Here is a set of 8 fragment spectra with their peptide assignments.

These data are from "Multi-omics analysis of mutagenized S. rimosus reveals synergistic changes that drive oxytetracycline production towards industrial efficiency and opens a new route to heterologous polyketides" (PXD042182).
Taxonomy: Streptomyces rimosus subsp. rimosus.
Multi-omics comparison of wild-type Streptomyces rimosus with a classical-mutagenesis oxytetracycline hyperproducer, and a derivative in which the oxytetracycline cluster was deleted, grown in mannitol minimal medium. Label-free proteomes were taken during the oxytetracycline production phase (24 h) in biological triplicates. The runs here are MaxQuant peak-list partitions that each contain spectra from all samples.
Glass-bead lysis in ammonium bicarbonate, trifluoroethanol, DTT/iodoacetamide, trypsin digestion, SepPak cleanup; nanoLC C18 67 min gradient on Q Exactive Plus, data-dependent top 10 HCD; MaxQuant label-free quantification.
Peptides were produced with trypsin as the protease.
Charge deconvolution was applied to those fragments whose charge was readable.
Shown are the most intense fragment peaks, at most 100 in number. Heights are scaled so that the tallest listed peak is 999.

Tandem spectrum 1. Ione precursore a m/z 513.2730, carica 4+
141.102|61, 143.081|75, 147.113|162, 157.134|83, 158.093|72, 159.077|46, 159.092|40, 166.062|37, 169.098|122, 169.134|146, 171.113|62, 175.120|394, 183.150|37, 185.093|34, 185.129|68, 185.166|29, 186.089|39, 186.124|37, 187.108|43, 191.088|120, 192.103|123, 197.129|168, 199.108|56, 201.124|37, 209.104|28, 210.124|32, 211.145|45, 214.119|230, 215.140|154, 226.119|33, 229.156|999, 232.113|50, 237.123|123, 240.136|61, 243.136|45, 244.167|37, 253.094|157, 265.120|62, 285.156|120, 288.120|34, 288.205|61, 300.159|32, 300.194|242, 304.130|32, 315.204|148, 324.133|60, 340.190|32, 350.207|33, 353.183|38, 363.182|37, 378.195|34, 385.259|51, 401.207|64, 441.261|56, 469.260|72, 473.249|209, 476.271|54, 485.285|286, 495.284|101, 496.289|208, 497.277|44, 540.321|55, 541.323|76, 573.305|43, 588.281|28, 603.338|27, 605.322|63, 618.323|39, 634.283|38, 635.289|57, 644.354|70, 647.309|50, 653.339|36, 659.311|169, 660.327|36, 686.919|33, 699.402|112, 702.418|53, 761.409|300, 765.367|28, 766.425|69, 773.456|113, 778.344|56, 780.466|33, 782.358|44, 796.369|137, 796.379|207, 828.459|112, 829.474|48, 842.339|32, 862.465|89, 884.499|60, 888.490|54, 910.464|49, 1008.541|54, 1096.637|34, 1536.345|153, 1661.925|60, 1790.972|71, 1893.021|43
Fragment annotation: 158.093 [y1-NH3] | 159.077 [b2] | 175.120 [y1] | 237.123 [y5^2] | 363.182 [b7-H2O^2] | 473.249 [y5] | 659.311 [y7] | 778.344 [y8-H2O] | 796.369 [y8] | 1008.541 [y10] | 1661.925 [y16] | 1790.972 [y17]
Ranked matches:
1. ASTETRPTVVVLHGEPGSGR - 0.90
Formula: C86H144N28O30
Theoretical neutral mass: 2049.0603 Da
Precursor mass error: +1.3 ppm
Bonds covered: 8 of 19
From protein: Regulatory protein AfsR (afsR4, A0ABY3YZ93)

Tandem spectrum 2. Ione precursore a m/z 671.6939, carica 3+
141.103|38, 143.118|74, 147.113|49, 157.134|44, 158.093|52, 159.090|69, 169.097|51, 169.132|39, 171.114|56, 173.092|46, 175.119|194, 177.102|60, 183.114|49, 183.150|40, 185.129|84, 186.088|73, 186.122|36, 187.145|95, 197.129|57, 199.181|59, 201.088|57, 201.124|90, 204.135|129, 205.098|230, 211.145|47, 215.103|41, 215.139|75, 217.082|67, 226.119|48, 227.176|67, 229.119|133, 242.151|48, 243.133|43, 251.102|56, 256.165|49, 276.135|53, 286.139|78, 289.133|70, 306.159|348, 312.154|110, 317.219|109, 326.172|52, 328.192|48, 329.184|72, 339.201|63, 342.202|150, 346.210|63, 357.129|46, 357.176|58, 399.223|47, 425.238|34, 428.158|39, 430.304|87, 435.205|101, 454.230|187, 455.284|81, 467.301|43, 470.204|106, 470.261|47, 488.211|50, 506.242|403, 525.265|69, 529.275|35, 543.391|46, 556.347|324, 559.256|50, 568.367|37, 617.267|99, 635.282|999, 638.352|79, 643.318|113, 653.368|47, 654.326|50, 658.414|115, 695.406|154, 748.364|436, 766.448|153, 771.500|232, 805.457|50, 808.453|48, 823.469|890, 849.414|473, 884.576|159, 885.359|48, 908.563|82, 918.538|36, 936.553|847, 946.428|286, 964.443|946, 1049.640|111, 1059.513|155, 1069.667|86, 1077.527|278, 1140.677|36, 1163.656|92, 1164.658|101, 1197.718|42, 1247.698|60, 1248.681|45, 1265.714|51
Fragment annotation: 143.118 [int(GL-CO)] | 157.134 [int(LA-CO)] | 158.093 [y1-NH3] | 169.097 [b4-NH3^2] | 171.114 [int(GL)] | 173.092 [int(EA-CO)] | 175.119 [y1] | 185.129 [int(LA)] | 187.145 [int(TI-CO)] | 197.129 [int(TI-H2O)] | 199.181 [int(LL-CO)] | 201.088 [int(EA)] | 201.124 [int(LD-CO)] | 215.139 [int(TI)] | 217.082 [int(DT)] | 226.119 [int(PAG)] | 227.176 [int(LL)] | 229.119 [int(LD)] | 242.151 [int(AGL)] | 243.133 [int(IE)] | 286.139 [int(GLD)] | 289.133 [y2-NH3] | 306.159 [y2] | 339.201 [b7-H2O^2] | 342.202 [int(LDL)] | 357.176 [int(AGLD)] | 399.223 [int(GLDL)] | 435.205 [y3] | 454.230 [int(PAGLD)] | 467.301 [b5] | 506.242 [y4] | 617.267 [y5-H2O] | 635.282 [y5] | 695.406 [b7] | 748.364 [y6] | 766.448 [b8] | 805.457 [b9-H2O] | 823.469 [b9] | 849.414 [y7] | 908.563 [a10] | 918.538 [b10-H2O] | 936.553 [b10] | 946.428 [y8-H2O] | 964.443 [y8] | 1049.640 [b11] | 1059.513 [y9-H2O] | 1077.527 [y9] | 1164.658 [b12] | 1247.698 [b13-H2O] | 1248.681 [b13-NH3] | 1265.714 [b13]
Ranked matches:
1. KPAGLDLAGLLDTIEAEMR - 0.99
Formula: C87H149N23O29S
Theoretical neutral mass: 2012.0612 Da
Precursor mass error: -0.7 ppm
Bonds covered: 13 of 18
From protein: DNA alkylation repair enzyme (SRIMR7_04240, A0ABY3YTR1)

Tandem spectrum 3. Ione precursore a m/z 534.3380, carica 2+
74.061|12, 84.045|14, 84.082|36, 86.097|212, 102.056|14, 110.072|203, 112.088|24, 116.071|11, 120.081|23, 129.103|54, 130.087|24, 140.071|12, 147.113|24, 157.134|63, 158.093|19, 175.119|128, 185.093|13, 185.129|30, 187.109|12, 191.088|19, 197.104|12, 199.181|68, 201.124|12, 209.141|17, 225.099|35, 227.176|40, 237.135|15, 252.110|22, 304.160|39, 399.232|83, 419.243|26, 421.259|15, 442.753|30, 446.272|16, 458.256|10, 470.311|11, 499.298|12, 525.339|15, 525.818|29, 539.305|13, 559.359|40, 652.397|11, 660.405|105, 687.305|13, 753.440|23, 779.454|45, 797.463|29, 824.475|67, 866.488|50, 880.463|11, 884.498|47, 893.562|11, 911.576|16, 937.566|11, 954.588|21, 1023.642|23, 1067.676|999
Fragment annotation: 74.061 [imm T] | 86.097 [imm L/I] | 112.088 [imm R-NH3] | 158.093 [y1-NH3] | 175.119 [y1] | 199.181 [a2] | 227.176 [b2] | 421.259 [y8^2] | 525.339 [precursor-H2O^2] | 539.305 [y5-NH3] | 652.397 [y6-NH3] | 753.440 [y7-NH3] | 824.475 [y8-NH3] | 893.562 [b9] | 937.566 [y9-NH3] | 954.588 [y9] | 1067.676 [precursor]
Ranked matches:
1. LLATLRPAGR - 0.90
Formula: C47H86N16O12
Theoretical neutral mass: 1066.6611 Da
Precursor mass error: +0.3 ppm
Bonds covered: 3 of 9
From protein: 5'-3' exonuclease (ypcP, A0ABY3ZAI6)

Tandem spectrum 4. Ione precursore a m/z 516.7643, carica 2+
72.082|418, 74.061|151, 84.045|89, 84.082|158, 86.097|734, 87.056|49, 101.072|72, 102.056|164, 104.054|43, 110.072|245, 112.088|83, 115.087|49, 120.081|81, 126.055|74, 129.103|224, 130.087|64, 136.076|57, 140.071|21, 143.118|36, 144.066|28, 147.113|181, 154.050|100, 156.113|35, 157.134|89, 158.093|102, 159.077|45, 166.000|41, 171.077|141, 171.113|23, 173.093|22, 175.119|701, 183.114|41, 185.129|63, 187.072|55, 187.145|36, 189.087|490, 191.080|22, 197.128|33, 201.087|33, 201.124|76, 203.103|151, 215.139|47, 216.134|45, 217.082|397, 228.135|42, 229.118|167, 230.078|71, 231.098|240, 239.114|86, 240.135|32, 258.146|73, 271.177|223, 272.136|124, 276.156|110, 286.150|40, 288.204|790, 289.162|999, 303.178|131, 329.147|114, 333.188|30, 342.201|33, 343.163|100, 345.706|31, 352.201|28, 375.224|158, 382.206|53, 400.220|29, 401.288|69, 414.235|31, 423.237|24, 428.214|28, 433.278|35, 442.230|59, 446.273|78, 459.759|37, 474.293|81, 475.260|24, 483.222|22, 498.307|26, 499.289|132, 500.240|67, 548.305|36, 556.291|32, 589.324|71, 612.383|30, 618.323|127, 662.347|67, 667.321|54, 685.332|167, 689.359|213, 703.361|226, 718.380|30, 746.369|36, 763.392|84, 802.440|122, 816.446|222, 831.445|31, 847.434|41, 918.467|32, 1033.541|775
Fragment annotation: 72.082 [imm V] | 84.045 [imm E-H2O] | 84.082 [imm K-NH3] | 86.097 [imm L/I] | 87.056 [imm N] | 102.056 [imm E] | 129.103 [y1-H2O] | 130.087 [y1-NH3] | 147.113 [y1] | 189.087 [a2] | 217.082 [b2] | 258.146 [y2-H2O] | 276.156 [y2] | 329.147 [int(NDV)] | 343.163 [int(LND)] | 375.224 [y3] | 428.214 [int(NDVV)] | 442.230 [int(LNDV)] | 474.293 [y4] | 589.324 [y5] | 703.361 [y6] | 816.446 [y7]
Ranked matches:
1. SELNDVVEK - 0.99
Formula: C43H73N11O18
Theoretical neutral mass: 1031.5135 Da
Precursor mass error: +0.5 ppm
Bonds covered: 7 of 8
From protein: Phosphate import ATP-binding protein PstB (pstB, A0ABY3Z2T0)

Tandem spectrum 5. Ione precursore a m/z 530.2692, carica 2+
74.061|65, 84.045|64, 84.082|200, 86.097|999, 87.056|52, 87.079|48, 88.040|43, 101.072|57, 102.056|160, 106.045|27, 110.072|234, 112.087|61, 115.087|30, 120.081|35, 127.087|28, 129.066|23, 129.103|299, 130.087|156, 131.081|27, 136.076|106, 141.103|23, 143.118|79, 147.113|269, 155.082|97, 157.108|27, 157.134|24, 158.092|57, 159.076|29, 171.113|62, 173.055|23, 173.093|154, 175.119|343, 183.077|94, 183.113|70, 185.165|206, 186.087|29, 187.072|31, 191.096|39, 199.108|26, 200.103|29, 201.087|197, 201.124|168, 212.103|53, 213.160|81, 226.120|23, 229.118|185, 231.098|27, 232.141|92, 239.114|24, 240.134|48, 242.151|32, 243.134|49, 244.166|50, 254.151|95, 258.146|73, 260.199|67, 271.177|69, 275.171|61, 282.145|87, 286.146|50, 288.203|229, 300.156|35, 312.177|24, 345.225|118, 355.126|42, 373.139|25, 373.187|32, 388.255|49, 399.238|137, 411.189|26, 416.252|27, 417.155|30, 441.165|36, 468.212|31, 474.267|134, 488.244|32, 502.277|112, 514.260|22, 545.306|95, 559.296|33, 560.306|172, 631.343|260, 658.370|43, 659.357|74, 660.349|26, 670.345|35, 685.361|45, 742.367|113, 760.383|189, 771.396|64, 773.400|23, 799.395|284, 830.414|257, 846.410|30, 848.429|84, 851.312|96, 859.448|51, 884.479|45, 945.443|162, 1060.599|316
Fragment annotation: 84.045 [imm E-H2O] | 84.082 [imm K-NH3] | 86.097 [imm L/I] | 88.040 [imm D] | 101.072 [imm Q] | 102.056 [a1] | 129.103 [y1-H2O] | 130.087 [y1-NH3] | 147.113 [y1] | 173.093 [a2] | 183.077 [b2-H2O] | 201.087 [b2] | 258.146 [y2-NH3] | 275.171 [y2] | 282.145 [b3-H2O] | 300.156 [b3] | 388.255 [y3] | 411.189 [b4-H2O] | 560.306 [y5] | 631.343 [y6] | 742.367 [y7-H2O] | 760.383 [y7] | 859.448 [y8]
Ranked matches:
1. EAVEAGDLQK - 0.99
Formula: C44H74N12O18
Theoretical neutral mass: 1058.5244 Da
Precursor mass error: -0.5 ppm
Bonds covered: 7 of 9
From protein: Small ribosomal subunit protein bS20 (rpsT, A0ABY3Z6C4)

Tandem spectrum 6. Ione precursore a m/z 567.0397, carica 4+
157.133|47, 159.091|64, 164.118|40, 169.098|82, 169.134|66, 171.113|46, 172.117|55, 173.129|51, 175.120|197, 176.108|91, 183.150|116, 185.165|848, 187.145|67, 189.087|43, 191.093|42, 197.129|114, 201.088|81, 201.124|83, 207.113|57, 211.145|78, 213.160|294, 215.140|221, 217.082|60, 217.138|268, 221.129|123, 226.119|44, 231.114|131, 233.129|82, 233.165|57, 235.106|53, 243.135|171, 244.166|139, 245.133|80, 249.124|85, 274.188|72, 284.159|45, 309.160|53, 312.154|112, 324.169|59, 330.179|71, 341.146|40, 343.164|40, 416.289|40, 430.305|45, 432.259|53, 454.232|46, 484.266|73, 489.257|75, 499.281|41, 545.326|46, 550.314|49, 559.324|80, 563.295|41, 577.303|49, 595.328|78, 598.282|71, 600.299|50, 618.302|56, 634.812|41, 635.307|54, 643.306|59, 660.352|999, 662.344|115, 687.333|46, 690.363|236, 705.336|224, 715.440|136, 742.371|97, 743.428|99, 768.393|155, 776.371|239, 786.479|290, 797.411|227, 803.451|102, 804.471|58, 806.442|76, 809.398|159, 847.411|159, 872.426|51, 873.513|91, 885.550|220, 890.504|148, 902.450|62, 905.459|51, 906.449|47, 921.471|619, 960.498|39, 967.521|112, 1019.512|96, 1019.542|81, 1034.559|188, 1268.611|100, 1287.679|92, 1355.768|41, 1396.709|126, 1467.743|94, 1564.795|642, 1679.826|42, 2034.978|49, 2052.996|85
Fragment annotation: 175.120 [y1] | 185.165 [a2] | 213.160 [b2] | 432.259 [y4] | 484.266 [y9^2] | 499.281 [b9^2] | 563.295 [y5] | 577.303 [y11^2] | 634.812 [y12^2] | 660.352 [y6] | 797.411 [y7] | 967.521 [y9] | 1268.611 [y12] | 1396.709 [y13] | 1467.743 [y14] | 1564.795 [y15] | 1679.826 [y16] | 2034.978 [y19-H2O] | 2052.996 [y19]
Ranked matches:
1. VLELMDPAKDADGLHPMSLGR - 0.99
Formula: C97H161N27O31S2
Theoretical neutral mass: 2264.1293 Da
Precursor mass error: +0.2 ppm
Bonds covered: 13 of 20
From protein: Bifunctional protein FolD (folD, A0ABY3YZT5)

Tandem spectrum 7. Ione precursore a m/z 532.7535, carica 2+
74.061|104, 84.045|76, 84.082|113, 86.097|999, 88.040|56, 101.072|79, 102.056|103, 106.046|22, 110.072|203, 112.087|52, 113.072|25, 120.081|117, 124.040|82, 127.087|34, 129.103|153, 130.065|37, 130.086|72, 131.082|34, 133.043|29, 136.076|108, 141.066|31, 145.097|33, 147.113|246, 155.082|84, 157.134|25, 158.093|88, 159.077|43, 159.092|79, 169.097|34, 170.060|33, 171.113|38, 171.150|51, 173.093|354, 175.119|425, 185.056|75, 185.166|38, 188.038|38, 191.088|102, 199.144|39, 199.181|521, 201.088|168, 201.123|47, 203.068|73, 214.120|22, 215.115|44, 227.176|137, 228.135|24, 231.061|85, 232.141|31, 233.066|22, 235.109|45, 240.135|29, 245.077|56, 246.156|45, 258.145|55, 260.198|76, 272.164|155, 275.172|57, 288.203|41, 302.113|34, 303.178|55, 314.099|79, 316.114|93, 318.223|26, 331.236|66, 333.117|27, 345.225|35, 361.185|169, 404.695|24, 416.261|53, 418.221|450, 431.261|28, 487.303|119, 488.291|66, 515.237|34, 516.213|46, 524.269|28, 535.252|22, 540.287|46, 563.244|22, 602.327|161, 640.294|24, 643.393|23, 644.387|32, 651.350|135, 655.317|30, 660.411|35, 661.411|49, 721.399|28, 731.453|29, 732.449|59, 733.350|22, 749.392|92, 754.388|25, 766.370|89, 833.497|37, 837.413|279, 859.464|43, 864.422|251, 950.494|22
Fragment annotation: 84.045 [imm E-H2O] | 88.040 [imm D] | 102.056 [imm E] | 112.087 [imm R-NH3] | 120.081 [imm F] | 158.093 [y1-NH3] | 173.093 [a2] | 175.119 [y1] | 201.088 [b2] | 246.156 [y2] | 316.114 [b3] | 345.225 [y3] | 416.261 [y4] | 487.303 [y5] | 602.327 [y6] | 749.392 [y7] | 864.422 [y8]
Ranked matches:
1. AEDFDAAVAR - 0.99
Formula: C45H69N13O17
Theoretical neutral mass: 1063.4934 Da
Precursor mass error: -0.9 ppm
Bonds covered: 8 of 9
From protein: Aromatic ring-opening dioxygenase LigB (SRIMR7_10270, A0ABY3YYU5)

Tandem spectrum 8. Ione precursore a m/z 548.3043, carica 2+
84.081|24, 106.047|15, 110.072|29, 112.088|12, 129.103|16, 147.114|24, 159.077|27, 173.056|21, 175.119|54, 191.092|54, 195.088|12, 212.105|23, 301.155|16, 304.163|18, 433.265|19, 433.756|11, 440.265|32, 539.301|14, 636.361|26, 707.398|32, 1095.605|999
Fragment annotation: 112.088 [imm R-NH3] | 159.077 [b2] | 175.119 [y1] | 212.105 [b3-H2O] | 301.155 [b4] | 433.756 [y9^2] | 440.265 [y4] | 539.301 [precursor-H2O^2] | 636.361 [y6-NH3] | 707.398 [y7-NH3] | 1095.605 [precursor]
Ranked matches:
1. ASAAAAGRPAPR - 0.90
Formula: C45H78N18O14
Theoretical neutral mass: 1094.5945 Da
Precursor mass error: -0.4 ppm
Bonds covered: 5 of 11